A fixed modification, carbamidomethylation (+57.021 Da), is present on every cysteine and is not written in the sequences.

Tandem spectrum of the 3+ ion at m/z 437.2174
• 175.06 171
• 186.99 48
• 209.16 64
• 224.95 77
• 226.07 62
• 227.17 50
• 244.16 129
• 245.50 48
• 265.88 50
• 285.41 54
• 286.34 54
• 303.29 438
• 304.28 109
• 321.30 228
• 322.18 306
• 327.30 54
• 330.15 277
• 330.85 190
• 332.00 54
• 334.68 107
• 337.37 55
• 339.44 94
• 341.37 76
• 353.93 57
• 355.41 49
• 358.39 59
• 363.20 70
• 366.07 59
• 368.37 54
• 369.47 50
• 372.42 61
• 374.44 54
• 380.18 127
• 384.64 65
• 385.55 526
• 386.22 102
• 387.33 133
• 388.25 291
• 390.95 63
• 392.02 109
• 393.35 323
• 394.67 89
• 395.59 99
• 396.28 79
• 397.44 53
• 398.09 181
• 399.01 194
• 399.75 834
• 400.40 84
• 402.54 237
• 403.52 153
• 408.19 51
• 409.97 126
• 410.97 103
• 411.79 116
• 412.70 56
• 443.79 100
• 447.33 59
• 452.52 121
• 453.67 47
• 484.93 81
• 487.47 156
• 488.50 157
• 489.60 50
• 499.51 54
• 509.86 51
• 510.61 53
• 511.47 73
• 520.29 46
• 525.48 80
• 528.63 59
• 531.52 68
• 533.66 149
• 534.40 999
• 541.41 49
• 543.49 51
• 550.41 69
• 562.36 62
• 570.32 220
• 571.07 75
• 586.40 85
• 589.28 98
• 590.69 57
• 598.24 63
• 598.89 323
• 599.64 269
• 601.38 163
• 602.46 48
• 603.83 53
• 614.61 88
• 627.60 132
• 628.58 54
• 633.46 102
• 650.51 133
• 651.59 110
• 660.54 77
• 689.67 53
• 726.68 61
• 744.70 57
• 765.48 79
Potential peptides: no confident match
Precursor neutral mass: 1308.630 Da

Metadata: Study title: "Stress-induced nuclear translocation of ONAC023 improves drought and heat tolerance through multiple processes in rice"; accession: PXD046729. The sample material stems from Oryza sativa. Experimental condition: strain: Zhonghua 11 (japonica); material: seedlings; extract: anti-FLAG immunoprecipitation, in-gel trypsin digest. The peptides were measured on LTQ Orbitrap Velos. The fragment scans are low resolution (about ±0.5 m/z).